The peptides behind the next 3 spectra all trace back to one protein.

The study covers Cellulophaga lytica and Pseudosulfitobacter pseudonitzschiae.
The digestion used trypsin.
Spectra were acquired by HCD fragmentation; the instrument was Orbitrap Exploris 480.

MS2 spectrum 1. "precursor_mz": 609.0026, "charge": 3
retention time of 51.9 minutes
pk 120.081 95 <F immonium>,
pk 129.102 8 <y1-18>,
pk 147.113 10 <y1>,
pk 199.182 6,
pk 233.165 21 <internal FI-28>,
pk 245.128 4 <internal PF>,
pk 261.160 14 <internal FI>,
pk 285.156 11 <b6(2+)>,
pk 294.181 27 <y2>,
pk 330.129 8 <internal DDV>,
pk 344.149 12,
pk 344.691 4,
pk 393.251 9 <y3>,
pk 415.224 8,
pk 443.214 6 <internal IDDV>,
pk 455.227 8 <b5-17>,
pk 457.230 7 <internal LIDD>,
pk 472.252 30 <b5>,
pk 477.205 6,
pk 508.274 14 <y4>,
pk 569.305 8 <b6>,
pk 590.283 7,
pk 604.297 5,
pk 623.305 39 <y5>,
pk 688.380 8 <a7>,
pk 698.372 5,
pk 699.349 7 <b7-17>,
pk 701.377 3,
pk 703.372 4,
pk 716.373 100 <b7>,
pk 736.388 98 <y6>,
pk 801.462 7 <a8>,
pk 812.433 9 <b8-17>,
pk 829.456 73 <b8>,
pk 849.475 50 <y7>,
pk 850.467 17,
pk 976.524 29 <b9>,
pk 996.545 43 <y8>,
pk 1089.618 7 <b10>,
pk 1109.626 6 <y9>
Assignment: KSANAPFIFLIDDVFK (confidence 99%)

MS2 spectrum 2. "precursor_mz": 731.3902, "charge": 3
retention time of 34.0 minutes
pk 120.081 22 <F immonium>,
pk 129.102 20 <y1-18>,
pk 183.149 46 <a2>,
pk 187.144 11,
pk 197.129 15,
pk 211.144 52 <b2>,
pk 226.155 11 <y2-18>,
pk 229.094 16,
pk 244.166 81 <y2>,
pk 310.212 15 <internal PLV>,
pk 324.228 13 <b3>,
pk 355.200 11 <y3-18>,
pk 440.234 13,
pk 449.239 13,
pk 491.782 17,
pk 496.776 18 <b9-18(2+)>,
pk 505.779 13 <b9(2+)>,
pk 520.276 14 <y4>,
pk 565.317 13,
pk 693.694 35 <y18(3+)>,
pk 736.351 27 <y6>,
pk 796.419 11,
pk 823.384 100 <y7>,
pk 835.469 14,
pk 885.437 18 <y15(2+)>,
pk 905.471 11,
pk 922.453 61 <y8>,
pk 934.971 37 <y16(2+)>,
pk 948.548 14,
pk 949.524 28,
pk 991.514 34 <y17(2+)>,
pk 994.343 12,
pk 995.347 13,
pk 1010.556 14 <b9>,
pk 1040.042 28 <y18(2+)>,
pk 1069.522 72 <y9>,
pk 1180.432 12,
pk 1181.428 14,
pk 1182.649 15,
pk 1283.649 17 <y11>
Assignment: IPLVENDKTIFVSSEFEPK (confidence 99%)

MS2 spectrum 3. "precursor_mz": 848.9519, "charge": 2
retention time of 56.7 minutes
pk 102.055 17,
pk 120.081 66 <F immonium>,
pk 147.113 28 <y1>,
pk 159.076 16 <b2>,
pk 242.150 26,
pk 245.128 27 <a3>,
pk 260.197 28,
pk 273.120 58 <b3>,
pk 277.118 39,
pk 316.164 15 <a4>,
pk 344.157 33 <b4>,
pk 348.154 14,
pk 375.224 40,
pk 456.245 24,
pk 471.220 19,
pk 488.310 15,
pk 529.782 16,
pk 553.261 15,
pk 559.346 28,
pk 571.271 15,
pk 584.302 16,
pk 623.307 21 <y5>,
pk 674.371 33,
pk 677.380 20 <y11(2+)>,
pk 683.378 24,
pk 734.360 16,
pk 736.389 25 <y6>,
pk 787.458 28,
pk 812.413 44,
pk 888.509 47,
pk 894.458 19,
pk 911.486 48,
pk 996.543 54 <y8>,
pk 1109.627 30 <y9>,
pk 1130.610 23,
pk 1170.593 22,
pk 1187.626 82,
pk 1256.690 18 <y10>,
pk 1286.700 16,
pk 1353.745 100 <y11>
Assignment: SANAPFIFLIDDVFK (confidence 99%)

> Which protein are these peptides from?
Iron-containing alcohol dehydrogenase (Celly_2580, F0RIQ3, Cellulophaga lytica).

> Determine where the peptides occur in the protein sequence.
KSANAPFIFLIDDVFK (32-47), SANAPFIFLIDDVFK (33-47), IPLVENDKTIFVSSEFEPK (55-73).

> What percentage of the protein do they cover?
10% of the protein: 35 of 359 residues.